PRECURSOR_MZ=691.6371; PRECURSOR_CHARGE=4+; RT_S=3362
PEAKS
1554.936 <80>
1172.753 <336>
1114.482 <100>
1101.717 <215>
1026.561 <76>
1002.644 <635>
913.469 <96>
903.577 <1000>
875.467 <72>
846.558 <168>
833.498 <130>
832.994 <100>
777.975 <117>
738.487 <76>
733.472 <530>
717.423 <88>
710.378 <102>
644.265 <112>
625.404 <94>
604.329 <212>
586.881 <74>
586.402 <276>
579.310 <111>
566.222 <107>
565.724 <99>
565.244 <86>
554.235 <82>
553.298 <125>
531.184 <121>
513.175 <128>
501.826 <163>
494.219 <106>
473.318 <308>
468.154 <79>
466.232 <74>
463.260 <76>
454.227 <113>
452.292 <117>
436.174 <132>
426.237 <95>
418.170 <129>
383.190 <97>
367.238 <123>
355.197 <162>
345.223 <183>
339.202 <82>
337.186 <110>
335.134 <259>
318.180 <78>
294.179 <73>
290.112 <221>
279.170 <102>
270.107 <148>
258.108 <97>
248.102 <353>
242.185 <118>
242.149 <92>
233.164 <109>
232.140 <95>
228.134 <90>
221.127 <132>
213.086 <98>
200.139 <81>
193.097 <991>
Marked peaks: 232.140: y(2) | 345.223: y(3) | 473.318: y(4) | 586.402: y(5) | 733.472: y(6) | 367.238: y(6)++ | 846.558: y(7) | 903.577: y(8) | 452.292: y(8)++ | 1002.644: y(9) | 501.826: y(9)++ | 1101.717: y(10) | 1172.753: y(11) | 586.881: y(11)++ | 1554.936: y(15) | 777.975: y(15)++ | 335.134: b(2) | 832.994: y(16)-H2O++ | 833.498: y(16)-NH3++ | 418.170: b(3)-H2O | 565.244: b(4)-H2O | 566.222: b(4)-NH3 | 193.097: a(1) | 213.086: int. PD | 242.149: int. GIA | 242.185: int. LK | 258.108: int. GEA | 270.107: int. PDG | 318.180: int. GIF | 383.190: int. PDGI | 454.227: int. PDGIA | 553.298: int. PDGIAV
Match: (+57.02)-YNTFGEALKQPDGIAVVGIFLKIGR [70%] / none of these [30%]
Neutral mass: 2762.519 Da

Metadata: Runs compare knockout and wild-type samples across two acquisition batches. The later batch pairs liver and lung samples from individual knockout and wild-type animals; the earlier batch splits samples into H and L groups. Enzyme: trypsin. Ions fragmented via HCD.